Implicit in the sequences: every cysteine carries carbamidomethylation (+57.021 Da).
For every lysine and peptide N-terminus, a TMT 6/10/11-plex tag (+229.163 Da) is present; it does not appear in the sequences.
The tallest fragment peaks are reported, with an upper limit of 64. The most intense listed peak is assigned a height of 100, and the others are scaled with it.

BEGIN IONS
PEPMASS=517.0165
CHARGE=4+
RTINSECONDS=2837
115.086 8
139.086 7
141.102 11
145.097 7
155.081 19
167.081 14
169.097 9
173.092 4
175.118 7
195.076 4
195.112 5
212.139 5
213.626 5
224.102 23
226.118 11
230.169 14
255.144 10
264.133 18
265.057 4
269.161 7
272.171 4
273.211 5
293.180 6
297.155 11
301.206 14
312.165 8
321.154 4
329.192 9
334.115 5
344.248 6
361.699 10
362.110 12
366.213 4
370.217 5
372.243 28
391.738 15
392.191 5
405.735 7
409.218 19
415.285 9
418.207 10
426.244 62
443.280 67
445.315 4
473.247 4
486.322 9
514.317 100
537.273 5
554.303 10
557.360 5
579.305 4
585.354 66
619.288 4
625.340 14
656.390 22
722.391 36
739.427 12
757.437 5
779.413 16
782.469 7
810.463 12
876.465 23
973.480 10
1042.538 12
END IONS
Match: AAAAAATAPPS[+79.9663]PGPAQPGPR
Conf.: strong, 95%
Close rivals: none
Chemical formula: C84[13C]4H143N25[15N]O29P
Error: +0.6 ppm
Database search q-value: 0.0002
Observed mass: 2064.037 Da
Residues the ladder does not order: P9-S11
Annotated peaks: {"141.102": "internal-AP-CO", "145.097": "internal-AT-CO", "155.081": "internal-PG", "169.097": "internal-AP", "173.092": "internal-AT", "175.118": "y1", "195.112": "internal-PP", "213.626": "y4++", "226.118": "internal-QP", "230.169": "intact tag", "255.144": "y2-NH3", "265.057": "internal-PS[+79.9663]", "272.171": "y2", "273.211": "a1", "297.155": "internal-PAQ", "301.206": "b1", "312.165": "y3-NH3", "329.192": "y3", "344.248": "a2", "361.699": "y7++", "362.110": "internal-PPS[+79.9663]", "372.243": "b2", "409.218": "y4-NH3", "415.285": "a3", "426.244": "y4", "443.280": "b3", "473.247": "y10-H3PO4++", "486.322": "a4", "514.317": "b4", "537.273": "y5-NH3", "554.303": "y5", "557.360": "a5", "585.354": "b5", "619.288": "y12++", "625.340": "y6", "656.390": "b6", "722.391": "y7", "739.427": "b7-H2O", "757.437": "b7", "779.413": "y8", "810.463": "b8-H2O", "876.465": "y9", "1042.538": "y11-H3PO4"}

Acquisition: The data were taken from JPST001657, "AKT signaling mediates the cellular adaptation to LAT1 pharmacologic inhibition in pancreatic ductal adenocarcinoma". The biological source of the sample is Homo sapiens. Proteins were cut into peptides with trypsin. The data come from Q Exactive.